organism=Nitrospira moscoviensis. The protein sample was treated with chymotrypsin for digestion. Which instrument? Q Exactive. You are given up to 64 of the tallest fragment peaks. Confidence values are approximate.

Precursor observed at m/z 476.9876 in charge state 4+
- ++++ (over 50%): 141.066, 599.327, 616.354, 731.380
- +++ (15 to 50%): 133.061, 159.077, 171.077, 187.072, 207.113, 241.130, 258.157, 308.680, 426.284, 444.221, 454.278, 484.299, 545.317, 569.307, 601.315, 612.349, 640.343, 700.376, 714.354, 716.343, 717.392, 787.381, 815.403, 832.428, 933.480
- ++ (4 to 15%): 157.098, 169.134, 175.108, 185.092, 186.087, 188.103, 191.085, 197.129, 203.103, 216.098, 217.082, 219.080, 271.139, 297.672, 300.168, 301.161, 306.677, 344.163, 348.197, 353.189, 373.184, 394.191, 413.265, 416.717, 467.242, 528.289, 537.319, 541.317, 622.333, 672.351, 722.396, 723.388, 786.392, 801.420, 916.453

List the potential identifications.
  ADTRPVM[Oxidation]ANTTDAGRAKN [0.99]

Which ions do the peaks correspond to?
[(133.061, "y1"), (159.077, "a2"), (169.134, "int. PV-CO"), (175.108, "int. TT-CO"), (185.092, "int. TT-H2O"), (186.087, "int. AN"), (187.072, "b2"), (188.103, "int. NT-CO"), (191.085, "int. M[Oxidation]A-CO"), (197.129, "int. PV"), (203.103, "int. TT"), (216.098, "int. NT"), (217.082, "int. DT"), (219.080, "int. M[Oxidation]A"), (258.157, "int. TR"), (271.139, "b5++"), (300.168, "y6-NH3++"), (308.680, "y6++"), (344.163, "int. PVM[Oxidation]"), (373.184, "int. DTR"), (394.191, "b7++"), (413.265, "int. GRAK"), (416.717, "y8++"), (444.221, "b4"), (454.278, "int. TRPV"), (467.242, "y9++"), (528.289, "y5-NH3"), (545.317, "y5"), (599.327, "y6-NH3"), (612.349, "a6"), (616.354, "y6"), (622.333, "b6-H2O"), (640.343, "b6"), (714.354, "y7-NH3"), (731.380, "y7"), (787.381, "b7"), (815.403, "y8-NH3"), (832.428, "y8"), (916.453, "y9-NH3"), (933.480, "y9")]